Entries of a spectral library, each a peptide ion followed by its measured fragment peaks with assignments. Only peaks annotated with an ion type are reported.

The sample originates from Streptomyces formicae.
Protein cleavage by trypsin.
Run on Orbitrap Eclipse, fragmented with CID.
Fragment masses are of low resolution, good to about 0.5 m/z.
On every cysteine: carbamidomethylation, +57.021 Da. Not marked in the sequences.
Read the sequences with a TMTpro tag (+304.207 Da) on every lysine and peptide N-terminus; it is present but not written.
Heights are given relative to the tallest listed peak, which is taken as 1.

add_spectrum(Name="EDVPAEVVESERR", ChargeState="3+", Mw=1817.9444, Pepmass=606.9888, ms2=[(1489.78, 0.10, "b11 iso1"), (1488.77, 0.18, "b11"), (1272.67, 0.05, "b9"), (1045.56, 0.04, "b7 iso1"), (1044.58, 0.11, "b7"), (946.46, 0.11, "b6 iso1"), (945.51, 0.33, "b6"), (857.53, 0.05, "y7-NH3"), (822.95, 0.48, "b12++"), (816.48, 0.07, "b5"), (775.43, 0.06, "y6"), (758.41, 0.16, "y6-NH3"), (693.37, 0.08, "y12++"), (676.37, 0.06, "y5"), (659.35, 0.18, "y5-NH3"), (649.37, 0.10, "b3 iso1"), (648.37, 0.55, "b3"), (635.93, 1.00, "y11++"), (586.28, 0.10, "y10++"), (572.44, 0.09, "b8++"), (550.29, 0.08, "b2 iso1"), (549.32, 0.52, "b2"), (547.28, 0.08, "y4"), (530.32, 0.09, "y4-NH3"), (522.80, 0.20, "b7++"), (473.21, 0.09, "b6++"), (437.73, 0.22, "y7++"), (434.28, 0.04, "b1"), (373.23, 0.06, "b4++"), (331.27, 0.23, "y2"), (313.19, 0.06, "y2-H2O"), (274.12, 0.09, "y4++"), (175.13, 0.04, "y1")])
Conf.: very strong, 99%